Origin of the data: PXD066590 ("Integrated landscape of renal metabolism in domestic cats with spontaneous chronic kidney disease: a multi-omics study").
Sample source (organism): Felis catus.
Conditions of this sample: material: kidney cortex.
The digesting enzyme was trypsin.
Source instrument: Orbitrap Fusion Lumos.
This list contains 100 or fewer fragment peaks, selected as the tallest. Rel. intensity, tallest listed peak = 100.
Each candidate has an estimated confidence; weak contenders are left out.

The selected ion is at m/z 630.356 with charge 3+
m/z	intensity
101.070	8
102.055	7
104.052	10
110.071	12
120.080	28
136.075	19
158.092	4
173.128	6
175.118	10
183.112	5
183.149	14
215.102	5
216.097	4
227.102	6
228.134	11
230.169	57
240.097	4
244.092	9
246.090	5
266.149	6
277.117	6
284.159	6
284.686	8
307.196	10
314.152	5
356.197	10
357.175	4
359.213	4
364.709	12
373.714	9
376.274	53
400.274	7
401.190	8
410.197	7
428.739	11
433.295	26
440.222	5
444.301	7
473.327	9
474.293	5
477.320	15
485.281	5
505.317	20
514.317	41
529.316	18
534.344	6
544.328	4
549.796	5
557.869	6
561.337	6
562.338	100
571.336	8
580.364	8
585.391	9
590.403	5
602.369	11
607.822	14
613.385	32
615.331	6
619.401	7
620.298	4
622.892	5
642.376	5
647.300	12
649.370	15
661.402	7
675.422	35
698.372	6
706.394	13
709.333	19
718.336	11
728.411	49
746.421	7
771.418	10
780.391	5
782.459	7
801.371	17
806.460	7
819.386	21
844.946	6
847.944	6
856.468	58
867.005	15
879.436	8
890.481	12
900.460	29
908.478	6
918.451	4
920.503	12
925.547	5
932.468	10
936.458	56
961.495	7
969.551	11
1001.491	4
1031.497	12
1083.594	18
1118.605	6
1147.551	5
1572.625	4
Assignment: [TMT6plex]-GLNVDQLNMLGEK[TMT6plex]
Reliability: near certain, 99%
Modified residues: a TMT 6/10/11-plex tag on the N-terminus and a TMT 6/10/11-plex tag on K13 | Calculated monoisotopic mass: 1888.0494 Da | Explained intensity: 41% | Bond coverage: 11 of 12 | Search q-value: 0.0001 | Source protein: Signal transducer and activator of transcription (STAT1, A0ABI7ZKF4) | Residues: 648-660 | Order not shown by the fragments: G1-L2
Labelled peaks: 562.338 y3, 856.468 b6, 230.169 cleaved tag, 376.274 y1, 728.411 b5, 514.317 b3, 675.422 y4, 613.385 b4, 505.317 y2, 1083.594 b8, 920.503 y6, 969.551 b7, 104.052 imm. M, 585.391 a4, 101.070 imm. Q, 102.055 imm. E, 806.460 y5, 400.274 b2, 544.328 y3-H2O, 357.175 int(DQL)